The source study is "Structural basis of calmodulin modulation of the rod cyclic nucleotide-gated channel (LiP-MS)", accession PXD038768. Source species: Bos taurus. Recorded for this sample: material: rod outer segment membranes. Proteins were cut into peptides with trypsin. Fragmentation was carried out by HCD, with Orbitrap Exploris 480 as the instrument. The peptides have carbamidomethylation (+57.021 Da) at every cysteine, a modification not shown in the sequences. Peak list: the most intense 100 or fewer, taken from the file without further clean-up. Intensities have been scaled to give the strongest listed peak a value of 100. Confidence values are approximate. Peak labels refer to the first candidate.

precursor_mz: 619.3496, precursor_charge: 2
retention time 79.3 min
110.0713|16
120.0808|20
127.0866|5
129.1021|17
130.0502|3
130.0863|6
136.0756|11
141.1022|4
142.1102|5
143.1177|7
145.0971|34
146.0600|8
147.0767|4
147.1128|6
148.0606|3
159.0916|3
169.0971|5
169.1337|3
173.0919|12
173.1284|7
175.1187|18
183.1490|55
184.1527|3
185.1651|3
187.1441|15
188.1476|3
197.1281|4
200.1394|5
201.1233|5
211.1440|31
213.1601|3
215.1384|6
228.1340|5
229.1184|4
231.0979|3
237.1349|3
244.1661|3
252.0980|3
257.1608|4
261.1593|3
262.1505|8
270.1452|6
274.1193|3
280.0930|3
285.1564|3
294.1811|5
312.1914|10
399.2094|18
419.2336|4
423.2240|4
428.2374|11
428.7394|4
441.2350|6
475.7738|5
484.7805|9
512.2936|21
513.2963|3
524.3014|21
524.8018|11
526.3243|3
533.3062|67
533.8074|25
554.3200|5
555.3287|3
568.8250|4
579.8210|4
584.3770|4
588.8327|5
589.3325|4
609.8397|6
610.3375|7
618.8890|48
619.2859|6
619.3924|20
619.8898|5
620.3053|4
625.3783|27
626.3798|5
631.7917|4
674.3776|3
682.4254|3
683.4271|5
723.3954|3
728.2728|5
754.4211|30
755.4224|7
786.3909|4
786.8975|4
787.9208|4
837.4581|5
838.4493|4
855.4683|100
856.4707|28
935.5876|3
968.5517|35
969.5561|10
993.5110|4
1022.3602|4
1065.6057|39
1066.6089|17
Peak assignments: y1 +R at 175.1187; y2 +S at 262.1505; y3 +H at 399.2094; y4 +L at 512.2936; y5 +L at 625.3783; y6 +E at 754.4211; y7 +T at 855.4683; y7^2 at 428.2374; y8 +L at 968.5517; y8^2 at 484.7805; y9 +P at 1065.6057; y9^2 at 533.3062; y10^2 +A at 568.8250; b2 +TA at 173.0919; b3 +P at 270.1452; y7-18 at 837.4581; y7-17 at 838.4493; y7-18^2 at 419.2336; y8-18^2 at 475.7738; y9-18^2 at 524.3014; a2 at 145.0971; parent-18^2 at 610.3375; int(AP-28) at 141.1022; int(AP) at 169.0971; int(PL-28) at 183.1490; int(LT-28) at 187.1441; int(LT-18) at 197.1281; int(PL) at 211.1440; int(LT) at 215.1384; int(TE) at 231.0979; int(PLT-18) at 294.1811; int(PLT) at 312.1914; int(PLTE) at 441.2350; int(PLTEL) at 554.3200; immonium H at 110.0713; int(PL-28) isotope at 184.1527; int(LT-28) isotope at 188.1476; y7^2 isotope at 428.7394; y4 isotope at 513.2963; y9-18^2 isotope at 524.8018; y9^2 isotope at 533.8074; int(PLTEL) isotope at 555.3287; y5 isotope at 626.3798; y6 isotope at 755.4224; y7 isotope at 856.4707; y8 isotope at 969.5561; y9 isotope at 1066.6089
Candidate sequences:
1) TAPLTELLHSR 99%
Modifications: none
Elemental formula: C54H92N16O17
Calculated mass: 1236.6826 Da
Bonds covered: 10 of 10
Source protein: Catenin beta-1 (CTNNB1, Q0VCX4)
Location: 637-647
Peptide ends: one end was not made by the enzyme
Stretches of unproven order: none